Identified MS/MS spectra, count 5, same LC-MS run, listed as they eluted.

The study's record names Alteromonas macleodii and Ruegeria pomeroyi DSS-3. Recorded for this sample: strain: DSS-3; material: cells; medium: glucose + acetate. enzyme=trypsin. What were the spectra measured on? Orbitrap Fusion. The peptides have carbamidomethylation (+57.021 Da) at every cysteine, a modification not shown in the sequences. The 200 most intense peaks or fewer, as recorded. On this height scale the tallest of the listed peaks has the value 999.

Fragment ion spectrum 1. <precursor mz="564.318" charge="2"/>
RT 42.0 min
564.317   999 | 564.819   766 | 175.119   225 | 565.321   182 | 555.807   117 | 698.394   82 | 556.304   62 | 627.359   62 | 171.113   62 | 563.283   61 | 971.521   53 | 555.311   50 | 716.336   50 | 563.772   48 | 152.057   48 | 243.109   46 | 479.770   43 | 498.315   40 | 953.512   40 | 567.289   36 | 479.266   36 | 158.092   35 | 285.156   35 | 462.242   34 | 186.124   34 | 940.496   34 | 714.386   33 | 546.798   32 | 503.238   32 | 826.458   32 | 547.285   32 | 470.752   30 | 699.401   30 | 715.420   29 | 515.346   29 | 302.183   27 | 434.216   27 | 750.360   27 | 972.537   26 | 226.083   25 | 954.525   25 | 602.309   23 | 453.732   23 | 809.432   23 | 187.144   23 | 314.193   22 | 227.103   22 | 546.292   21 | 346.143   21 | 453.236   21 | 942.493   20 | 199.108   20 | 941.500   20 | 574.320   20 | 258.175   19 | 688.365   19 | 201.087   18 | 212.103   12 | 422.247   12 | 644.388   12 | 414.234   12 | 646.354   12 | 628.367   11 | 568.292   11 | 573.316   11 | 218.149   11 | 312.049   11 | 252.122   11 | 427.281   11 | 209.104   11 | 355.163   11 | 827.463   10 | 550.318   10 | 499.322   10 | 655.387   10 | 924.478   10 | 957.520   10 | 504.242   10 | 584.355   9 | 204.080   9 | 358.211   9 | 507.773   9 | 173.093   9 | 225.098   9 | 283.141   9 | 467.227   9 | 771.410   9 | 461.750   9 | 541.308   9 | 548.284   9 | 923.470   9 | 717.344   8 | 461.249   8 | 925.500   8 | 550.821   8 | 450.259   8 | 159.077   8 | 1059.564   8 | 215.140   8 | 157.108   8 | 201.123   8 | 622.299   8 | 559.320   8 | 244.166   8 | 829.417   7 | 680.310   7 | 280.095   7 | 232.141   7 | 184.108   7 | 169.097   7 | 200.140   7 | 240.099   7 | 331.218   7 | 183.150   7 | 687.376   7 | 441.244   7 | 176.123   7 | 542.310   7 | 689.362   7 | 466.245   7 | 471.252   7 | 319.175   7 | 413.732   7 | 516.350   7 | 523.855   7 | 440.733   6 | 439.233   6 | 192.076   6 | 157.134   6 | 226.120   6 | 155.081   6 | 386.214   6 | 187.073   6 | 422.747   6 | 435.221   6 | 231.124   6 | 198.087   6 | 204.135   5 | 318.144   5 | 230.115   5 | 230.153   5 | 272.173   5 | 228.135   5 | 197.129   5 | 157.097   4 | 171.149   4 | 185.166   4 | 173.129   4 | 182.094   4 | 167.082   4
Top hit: GLNQAEALRR
Estimated confidence: secure
Modified residues: none; Cleavages seen: 7 of 9
Interpreted peaks:
y1-H2O 157.11
y1-NH3 158.09
b2 171.11
internal AE-CO 173.09
y1 175.12
y1 iso1 176.12
internal LN-CO 200.14
internal AE 201.09
internal LN 228.14
internal NQ 243.11
b3 285.16
y2-NH3 314.19
y2 331.22
y6++ 358.21
y7-NH3++ 413.73
y7++ 422.25
y7++ iso1 422.75
y3-NH3 427.28
b5-H2O 466.25
b5-NH3 467.23
y8-NH3++ 470.75
y8-NH3++ iso1 471.25
y8++ 479.27
y8++ iso1 479.77
y4-NH3 498.32
y4-NH3 iso1 499.32
y4 515.35
y4 iso1 516.35
precursor-H2O++ 555.31
precursor-NH3++ 555.81
precursor-NH3++ iso1 556.30
precursor++ 564.32
precursor++ iso1 564.82
precursor++ iso2 565.32
y5-NH3 627.36
y5-NH3 iso1 628.37
y5 644.39
y6-NH3 698.39
y6-NH3 iso1 699.40
y6 715.42
y7-NH3 826.46
y7-NH3 iso1 827.46
y8-NH3 940.50
y8-NH3 iso1 941.50
b9 953.51
y8 957.52

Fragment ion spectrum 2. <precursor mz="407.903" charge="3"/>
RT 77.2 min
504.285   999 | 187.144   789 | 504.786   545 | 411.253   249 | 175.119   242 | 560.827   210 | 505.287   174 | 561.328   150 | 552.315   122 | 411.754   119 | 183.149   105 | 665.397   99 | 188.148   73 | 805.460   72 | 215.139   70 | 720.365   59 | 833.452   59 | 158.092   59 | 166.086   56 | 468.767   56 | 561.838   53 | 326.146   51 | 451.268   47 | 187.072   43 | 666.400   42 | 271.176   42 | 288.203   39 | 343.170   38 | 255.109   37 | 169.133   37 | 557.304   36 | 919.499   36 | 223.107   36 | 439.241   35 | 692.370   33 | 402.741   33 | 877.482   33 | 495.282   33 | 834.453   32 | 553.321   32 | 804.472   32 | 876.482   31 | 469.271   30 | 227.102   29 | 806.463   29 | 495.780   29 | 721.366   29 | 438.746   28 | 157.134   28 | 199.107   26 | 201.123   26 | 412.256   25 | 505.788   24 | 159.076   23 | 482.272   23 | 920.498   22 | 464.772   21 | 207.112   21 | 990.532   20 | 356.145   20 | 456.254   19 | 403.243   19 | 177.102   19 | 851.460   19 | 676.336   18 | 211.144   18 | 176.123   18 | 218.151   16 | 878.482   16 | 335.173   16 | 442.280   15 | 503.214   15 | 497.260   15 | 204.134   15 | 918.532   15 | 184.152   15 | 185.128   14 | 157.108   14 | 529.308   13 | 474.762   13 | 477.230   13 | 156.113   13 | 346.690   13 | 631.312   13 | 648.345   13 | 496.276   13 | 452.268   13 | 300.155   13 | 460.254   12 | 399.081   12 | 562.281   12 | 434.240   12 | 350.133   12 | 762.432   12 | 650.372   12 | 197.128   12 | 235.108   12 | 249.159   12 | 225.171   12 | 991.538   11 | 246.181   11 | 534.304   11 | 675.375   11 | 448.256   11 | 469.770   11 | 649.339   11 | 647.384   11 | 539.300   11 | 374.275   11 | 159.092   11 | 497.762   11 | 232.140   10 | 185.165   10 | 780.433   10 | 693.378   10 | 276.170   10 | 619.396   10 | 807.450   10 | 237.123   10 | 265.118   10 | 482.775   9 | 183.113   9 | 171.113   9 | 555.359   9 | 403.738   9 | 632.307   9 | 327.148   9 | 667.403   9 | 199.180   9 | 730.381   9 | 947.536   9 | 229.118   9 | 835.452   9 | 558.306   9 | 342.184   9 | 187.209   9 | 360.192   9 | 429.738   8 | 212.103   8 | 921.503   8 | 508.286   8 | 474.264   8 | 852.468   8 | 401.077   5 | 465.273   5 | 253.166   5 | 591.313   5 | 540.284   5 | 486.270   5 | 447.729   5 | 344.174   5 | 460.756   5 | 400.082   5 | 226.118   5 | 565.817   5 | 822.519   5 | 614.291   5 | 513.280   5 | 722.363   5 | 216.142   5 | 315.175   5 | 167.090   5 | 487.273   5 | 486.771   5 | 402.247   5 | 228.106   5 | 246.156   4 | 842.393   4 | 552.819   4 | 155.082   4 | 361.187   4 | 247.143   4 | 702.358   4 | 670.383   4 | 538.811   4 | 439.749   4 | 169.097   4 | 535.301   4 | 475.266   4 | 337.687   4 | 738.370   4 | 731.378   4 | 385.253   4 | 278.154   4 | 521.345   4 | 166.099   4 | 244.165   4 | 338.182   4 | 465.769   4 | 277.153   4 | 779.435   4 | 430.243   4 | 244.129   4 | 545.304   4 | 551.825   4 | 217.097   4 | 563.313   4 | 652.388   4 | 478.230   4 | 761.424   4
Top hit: TLADRLTYLR
Estimated confidence: secure
Modified residues: none; Cleavages seen: 9 of 9
Interpreted peaks:
y1-H2O 157.11
internal LA-CO 157.13
y1-NH3 158.09
internal AD-CO 159.08
y1 175.12
y1 iso1 176.12
internal LA 185.13
internal AD 187.07
a2 187.14
a2 iso1 188.15
b2-H2O 197.13
b2 215.14
b2 iso1 216.14
internal TY-CO 237.12
internal YL-CO 249.16
internal TY 265.12
y2-NH3 271.18
internal YL 277.15
y2 288.20
internal LAD 300.16
internal ADR 343.17
internal ADR iso1 344.17
y6-H2O++ 402.25
y6-NH3++ 402.74
y6-NH3++ iso1 403.24
y6++ 411.25
y6++ iso1 411.75
y6++ iso2 412.26
y3-NH3 434.24
y3 451.27
y3 iso1 452.27
internal LADR 456.25
y7-NH3++ 460.25
y7-NH3++ iso1 460.76
y7++ 468.77
y7++ iso1 469.27
y7++ iso2 469.77
internal DRLT 486.27
y8-H2O++ 495.28
y8-H2O++ iso1 495.78
y8++ 504.29
y8++ iso1 504.79
y8++ iso2 505.29
y8++ iso3 505.79
a5 529.31
y4-H2O 534.30
y9-H2O++ 551.83
y4 552.32
y4 iso1 553.32
b5 557.30
b5 iso1 558.31
y9++ 560.83
y9++ iso1 561.33
y5-H2O 647.38
y5 665.40
y5 iso1 666.40
y5 iso2 667.40
b6 670.38
y6-NH3 804.47
y7-NH3 919.50
y7-NH3 iso1 920.50
y7-NH3 iso2 921.50
y8-NH3 990.53
y8-NH3 iso1 991.54
Looks chimeric with: MPIPEEFKVK (3+), giving y2 246.18, b3 342.18, y3 374.28, b4 439.24, y4 521.35, y7 876.48

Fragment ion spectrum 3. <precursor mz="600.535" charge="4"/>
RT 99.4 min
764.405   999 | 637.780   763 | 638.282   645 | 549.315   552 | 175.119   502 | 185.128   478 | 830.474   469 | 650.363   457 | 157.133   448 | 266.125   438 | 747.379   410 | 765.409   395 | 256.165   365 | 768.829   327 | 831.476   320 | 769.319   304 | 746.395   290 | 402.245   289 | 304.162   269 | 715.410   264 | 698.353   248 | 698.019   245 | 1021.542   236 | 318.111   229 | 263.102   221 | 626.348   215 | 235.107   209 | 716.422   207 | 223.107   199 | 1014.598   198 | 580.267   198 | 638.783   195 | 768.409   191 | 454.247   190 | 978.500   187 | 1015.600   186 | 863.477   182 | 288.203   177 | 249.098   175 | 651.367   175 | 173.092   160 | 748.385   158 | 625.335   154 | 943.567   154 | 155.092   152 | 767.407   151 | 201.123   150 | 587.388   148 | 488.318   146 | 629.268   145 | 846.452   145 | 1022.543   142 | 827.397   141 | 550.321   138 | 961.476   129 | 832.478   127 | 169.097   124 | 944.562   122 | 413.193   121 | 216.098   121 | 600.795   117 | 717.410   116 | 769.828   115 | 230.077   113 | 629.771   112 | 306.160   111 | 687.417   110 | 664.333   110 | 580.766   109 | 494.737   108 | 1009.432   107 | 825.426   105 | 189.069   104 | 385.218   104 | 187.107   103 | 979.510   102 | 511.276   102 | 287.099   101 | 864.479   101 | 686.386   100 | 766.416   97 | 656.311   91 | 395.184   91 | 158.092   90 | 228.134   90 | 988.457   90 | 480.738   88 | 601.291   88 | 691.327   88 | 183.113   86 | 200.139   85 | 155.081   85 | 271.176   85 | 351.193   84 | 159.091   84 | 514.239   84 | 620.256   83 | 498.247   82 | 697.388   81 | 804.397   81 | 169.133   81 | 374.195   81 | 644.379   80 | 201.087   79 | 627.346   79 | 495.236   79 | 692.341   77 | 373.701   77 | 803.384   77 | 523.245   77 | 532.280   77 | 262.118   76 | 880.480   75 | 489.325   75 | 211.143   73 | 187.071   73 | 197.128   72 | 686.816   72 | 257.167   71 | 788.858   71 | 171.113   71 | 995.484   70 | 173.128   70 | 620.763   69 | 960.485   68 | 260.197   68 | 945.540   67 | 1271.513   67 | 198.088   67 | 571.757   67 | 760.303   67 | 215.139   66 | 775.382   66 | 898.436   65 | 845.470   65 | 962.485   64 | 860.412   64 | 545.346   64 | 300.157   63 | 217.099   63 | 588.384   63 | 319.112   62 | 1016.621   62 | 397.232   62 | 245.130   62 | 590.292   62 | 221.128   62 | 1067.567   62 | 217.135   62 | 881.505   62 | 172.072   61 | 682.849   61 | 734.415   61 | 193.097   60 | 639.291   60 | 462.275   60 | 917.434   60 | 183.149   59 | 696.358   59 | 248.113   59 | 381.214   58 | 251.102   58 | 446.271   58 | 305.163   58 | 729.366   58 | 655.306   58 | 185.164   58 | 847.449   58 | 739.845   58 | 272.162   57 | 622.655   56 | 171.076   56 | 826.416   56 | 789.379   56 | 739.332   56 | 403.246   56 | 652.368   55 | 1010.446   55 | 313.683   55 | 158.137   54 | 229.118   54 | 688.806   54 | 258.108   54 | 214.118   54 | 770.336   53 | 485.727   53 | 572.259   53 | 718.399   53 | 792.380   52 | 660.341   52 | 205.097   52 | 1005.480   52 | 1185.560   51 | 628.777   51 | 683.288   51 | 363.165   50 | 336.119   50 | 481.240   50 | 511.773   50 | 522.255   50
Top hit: HQFKDFGGAGNDFDVNTFNLR
Estimated confidence: secure
Modified residues: none; Cleavages seen: 18 of 20
Interpreted peaks:
y1-NH3 158.09
internal GN 172.07
y1 175.12
internal NT-H2O 198.09
internal NL-CO 200.14
internal FG 205.10
internal VN 214.12
internal NT 216.10
internal NL 228.13
internal ND 230.08
internal DF-CO 235.11
b2-H2O 248.11
b2-NH3 249.10
internal FN 262.12
internal DF 263.10
b2 266.13
y2-NH3 271.18
internal GND 287.10
y2 288.20
internal NTF 363.17
y6-H2O++ 373.70
y6-NH3++ 374.20
y3-NH3 385.22
b3-H2O 395.18
y3 402.25
y3 iso1 403.25
b3 413.19
b9-H2O++ 485.73
b9++ 494.74
b9++ iso1 495.24
b10-H2O++ 514.24
b10++ 523.25
y4 549.32
y4 iso1 550.32
b11-NH3++ 571.76
b11-NH3++ iso1 572.26
b11++ 580.27
b11++ iso1 580.77
b12-H2O++ 628.78
b12-NH3++ 629.27
b12-NH3++ iso1 629.77
b12++ 637.78
b12++ iso1 638.28
b12++ iso2 638.78
y5 650.36
y5 iso1 651.37
y5 iso2 652.37
b5 656.31
y6-H2O 746.40
y6-NH3 747.38
y6-NH3 iso1 748.39
y6 764.41
y6 iso1 765.41
y6 iso2 766.42
b14++ 768.83
b6 803.38
y7-H2O 845.47
y7-NH3 846.45
y7-NH3 iso1 847.45
b7 860.41
y7 863.48
y7 iso1 864.48
b8 917.43
y8-H2O 960.49
y8-NH3 961.48
y8-NH3 iso1 962.49
y8 978.50
y8 iso1 979.51
b9 988.46
Looks chimeric with: SYTGLIGDPAYSDAMIK (3+), giving b2 251.10, y2 260.20, y4 462.28, b5 522.26, y6 664.33, y7 827.40, y8 898.44, y9 995.48

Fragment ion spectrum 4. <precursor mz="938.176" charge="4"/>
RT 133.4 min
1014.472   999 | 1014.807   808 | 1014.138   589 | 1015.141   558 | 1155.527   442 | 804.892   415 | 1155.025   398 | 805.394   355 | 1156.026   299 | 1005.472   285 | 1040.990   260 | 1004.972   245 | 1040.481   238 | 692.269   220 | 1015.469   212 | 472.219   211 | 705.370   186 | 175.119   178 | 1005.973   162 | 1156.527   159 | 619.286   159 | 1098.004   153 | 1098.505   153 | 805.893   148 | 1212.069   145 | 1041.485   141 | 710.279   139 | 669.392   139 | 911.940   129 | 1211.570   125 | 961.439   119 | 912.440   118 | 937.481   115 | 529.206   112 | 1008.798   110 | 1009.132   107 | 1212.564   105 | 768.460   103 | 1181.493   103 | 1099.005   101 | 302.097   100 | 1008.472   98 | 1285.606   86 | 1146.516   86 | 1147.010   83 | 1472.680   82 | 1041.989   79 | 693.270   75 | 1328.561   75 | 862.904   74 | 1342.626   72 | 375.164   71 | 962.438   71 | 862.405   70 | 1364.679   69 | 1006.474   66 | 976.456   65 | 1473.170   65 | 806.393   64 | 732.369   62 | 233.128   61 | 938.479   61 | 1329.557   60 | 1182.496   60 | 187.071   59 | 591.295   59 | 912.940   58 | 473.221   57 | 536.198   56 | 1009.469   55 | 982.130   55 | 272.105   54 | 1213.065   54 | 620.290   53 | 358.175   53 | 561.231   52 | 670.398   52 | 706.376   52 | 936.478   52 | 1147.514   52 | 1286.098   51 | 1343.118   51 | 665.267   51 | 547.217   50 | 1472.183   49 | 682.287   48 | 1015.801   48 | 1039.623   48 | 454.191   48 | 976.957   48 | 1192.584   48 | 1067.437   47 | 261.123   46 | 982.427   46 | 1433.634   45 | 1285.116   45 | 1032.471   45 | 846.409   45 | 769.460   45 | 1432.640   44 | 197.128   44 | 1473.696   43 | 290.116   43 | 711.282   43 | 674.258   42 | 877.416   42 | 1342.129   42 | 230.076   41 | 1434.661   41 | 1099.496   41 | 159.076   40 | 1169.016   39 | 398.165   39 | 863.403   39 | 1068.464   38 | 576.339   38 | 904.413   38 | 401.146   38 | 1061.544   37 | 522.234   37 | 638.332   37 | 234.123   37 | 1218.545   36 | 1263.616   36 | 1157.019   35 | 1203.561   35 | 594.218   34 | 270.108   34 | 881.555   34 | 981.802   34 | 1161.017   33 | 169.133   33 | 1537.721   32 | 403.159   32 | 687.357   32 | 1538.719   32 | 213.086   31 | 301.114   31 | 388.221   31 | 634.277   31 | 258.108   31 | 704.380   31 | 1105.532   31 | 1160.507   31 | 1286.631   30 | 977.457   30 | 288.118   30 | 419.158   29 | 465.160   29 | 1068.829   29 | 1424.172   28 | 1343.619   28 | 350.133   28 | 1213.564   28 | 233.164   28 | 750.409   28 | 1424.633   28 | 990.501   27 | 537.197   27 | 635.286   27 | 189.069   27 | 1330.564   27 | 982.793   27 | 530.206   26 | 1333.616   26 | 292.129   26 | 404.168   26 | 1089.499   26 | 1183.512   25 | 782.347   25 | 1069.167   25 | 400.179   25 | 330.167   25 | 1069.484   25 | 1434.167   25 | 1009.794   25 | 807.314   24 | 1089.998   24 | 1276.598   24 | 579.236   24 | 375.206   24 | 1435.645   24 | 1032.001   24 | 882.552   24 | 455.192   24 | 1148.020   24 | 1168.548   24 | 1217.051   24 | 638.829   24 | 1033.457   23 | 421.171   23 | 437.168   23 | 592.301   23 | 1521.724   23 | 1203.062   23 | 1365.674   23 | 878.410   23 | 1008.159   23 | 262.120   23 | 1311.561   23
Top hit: MGTEGAYPPYNFINDAGEVDGFERELGDELCKR
Estimated confidence: secure
Modified residues: only the fixed ones; Cleavages seen: 22 of 32
Interpreted peaks:
internal GT 159.08
y1 175.12
internal EG 187.07
b2 189.07
internal ND 230.08
internal YP-CO 233.13
internal EGA 258.11
internal YP 261.12
a3 262.12
internal GTE-H2O 270.11
b3-H2O 272.11
internal GTE 288.12
b3 290.12
internal GAY 292.13
internal NDA 301.11
internal GDE 302.10
internal YPP 358.18
internal PYN 375.16
b4-H2O 401.15
b4 419.16
internal EGAY 421.17
internal PPYN 472.22
internal PPYN iso1 473.22
internal PYNF 522.23
b6-H2O 529.21
b6-H2O iso1 530.21
b6 547.22
internal PPYNF 619.29
internal PPYNF iso1 620.29
y10++ 638.33
y10++ iso1 638.83
a7 682.29
y5-H2O 687.36
b7-H2O 692.27
b7-H2O iso1 693.27
y5 705.37
y5 iso1 706.38
b7 710.28
b7 iso1 711.28
internal PPYNFI 732.37
y13++ 804.89
y13++ iso1 805.39
y13++ iso2 805.89
y13++ iso3 806.39
y14++ 862.41
y14++ iso1 862.90
y14++ iso2 863.40
y7 877.42
y15++ 911.94
y15++ iso1 912.44
y15++ iso2 912.94
y16++ 976.46
y16++ iso1 976.96
y16++ iso2 977.46
y8 990.50
y17++ 1004.97
y17++ iso1 1005.47
y17++ iso2 1005.97
y17++ iso3 1006.47
y26+++ 1014.14
y26+++ iso1 1014.47
y26+++ iso2 1014.81
y26+++ iso3 1015.14
y18++ 1040.48
y18++ iso1 1040.99
y18++ iso2 1041.49
y18++ iso3 1041.99
y19-NH3++ 1089.50
y19-NH3++ iso1 1090.00
y19++ 1098.00
y19++ iso1 1098.51
y19++ iso2 1099.01
y20-NH3++ 1146.52
y20-NH3++ iso1 1147.01
y20-NH3++ iso2 1147.51
y20-NH3++ iso3 1148.02
y20++ 1155.03
y20++ iso1 1155.53
y20++ iso2 1156.03
y20++ iso3 1156.53
b11 1181.49
b11 iso1 1182.50
y21-NH3++ 1203.06
y21-NH3++ iso1 1203.56
y21++ 1211.57
y21++ iso1 1212.07
y21++ iso2 1212.56
y21++ iso3 1213.07
y22-NH3++ 1276.60
b12 1328.56
b12 iso1 1329.56
b12 iso2 1330.56
y23-NH3++ 1333.62
y23++ 1342.13
y23++ iso1 1342.63
y23++ iso2 1343.12
y23++ iso3 1343.62
y25++ 1472.18
y25++ iso1 1472.68
y25++ iso2 1473.17

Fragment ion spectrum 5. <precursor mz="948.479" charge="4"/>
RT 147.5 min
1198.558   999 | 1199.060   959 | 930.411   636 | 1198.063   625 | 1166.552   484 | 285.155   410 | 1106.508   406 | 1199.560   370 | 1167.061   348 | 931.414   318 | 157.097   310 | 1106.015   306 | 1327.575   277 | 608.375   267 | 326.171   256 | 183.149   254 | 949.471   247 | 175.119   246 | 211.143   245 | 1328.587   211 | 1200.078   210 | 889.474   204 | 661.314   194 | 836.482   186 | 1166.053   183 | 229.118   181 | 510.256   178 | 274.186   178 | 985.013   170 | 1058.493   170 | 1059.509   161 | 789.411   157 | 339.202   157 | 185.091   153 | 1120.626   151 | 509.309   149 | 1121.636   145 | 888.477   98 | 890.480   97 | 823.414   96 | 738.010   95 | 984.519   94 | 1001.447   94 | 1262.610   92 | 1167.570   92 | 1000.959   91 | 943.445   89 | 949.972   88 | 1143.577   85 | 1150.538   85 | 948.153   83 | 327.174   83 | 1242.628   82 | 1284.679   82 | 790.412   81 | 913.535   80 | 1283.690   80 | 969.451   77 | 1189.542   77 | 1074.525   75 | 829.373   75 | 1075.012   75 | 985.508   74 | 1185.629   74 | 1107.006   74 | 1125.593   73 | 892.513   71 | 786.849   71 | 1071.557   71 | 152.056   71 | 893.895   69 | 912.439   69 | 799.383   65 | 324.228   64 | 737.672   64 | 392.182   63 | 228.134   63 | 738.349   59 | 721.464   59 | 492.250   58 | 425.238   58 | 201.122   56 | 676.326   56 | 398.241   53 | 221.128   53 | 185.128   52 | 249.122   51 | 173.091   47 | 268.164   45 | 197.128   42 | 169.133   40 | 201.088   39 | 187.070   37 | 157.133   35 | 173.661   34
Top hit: GVQPLLNAVIDYLPSPLDVVDYM(ox)GFKPGDEEEVR
Estimated confidence: secure
Modified residues: oxidation on M23; Cleavages seen: 18 of 33
Interpreted peaks:
b2 157.10
y1 175.12
y2 274.19
b3 285.16
internal PLL 324.23
internal PLD 326.17
internal PLD iso1 327.17
internal QPL 339.20
internal IDY 392.18
internal LNAV 398.24
internal PLDV 425.24
internal PLLNA 509.31
internal PSPLD 510.26
b6 608.38
y5 661.31
y19+++ 737.67
y19+++ iso1 738.01
y19+++ iso2 738.35
y13++ 786.85
b9 892.51
y15++ 893.90
y8 930.41
y8 iso1 931.41
y16++ 943.45
y17++ 1000.96
y9 1058.49
y19++ 1106.02
y19++ iso1 1106.51
y19++ iso2 1107.01
b11 1120.63
b11 iso1 1121.64
y21-CH4SO++ 1166.05
y21-CH4SO++ iso1 1166.55
y21-CH4SO++ iso2 1167.06
y21-CH4SO++ iso3 1167.57
y21-NH3++ 1189.54
y21++ 1198.06
y21++ iso1 1198.56
y21++ iso2 1199.06
y21++ iso3 1199.56
y11 1262.61
b12 1283.69